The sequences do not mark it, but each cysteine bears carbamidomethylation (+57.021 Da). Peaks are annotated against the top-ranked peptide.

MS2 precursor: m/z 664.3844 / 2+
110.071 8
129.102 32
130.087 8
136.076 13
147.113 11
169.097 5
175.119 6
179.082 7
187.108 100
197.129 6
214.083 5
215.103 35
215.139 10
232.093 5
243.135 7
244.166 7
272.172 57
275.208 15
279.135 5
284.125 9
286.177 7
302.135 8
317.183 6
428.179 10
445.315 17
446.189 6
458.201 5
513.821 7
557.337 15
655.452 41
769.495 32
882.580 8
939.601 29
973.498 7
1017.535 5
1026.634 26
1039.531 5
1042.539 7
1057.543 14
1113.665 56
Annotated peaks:
  147.113 y1
  275.208 y2
  445.315 y4
  655.452 y6
  769.495 y7
  882.580 y8
  939.601 y9
  1026.634 y10
  513.821 y10++
  1113.665 y11
  557.337 y11++
  215.103 b2
  302.135 b3
  446.189 b5
  129.102 y1-H2O
  130.087 y1-NH3
  284.125 b3-H2O
  428.179 b5-H2O
  187.108 a2
  214.083 int. SSG-H2O
  232.093 int. SSG
Proposed sequence: N[+0.9840]VSSGINPIGIKK
Match confidence: confident, 99%
Monoisotopic mass: 1326.7507 Da; Mass error: +2.7 ppm; Bond coverage: 9 of 12; Stretches of unproven order: N1-V2, P8-I9, G10-I11

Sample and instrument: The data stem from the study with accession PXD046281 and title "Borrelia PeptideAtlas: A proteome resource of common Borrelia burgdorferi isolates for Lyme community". The origin of the sample is Borreliella burgdorferi. Experimental condition: run type: fraction series; strain: B31-5A4; extract: total proteome, high pH reversed-phase fractionation; fraction: fraction 8.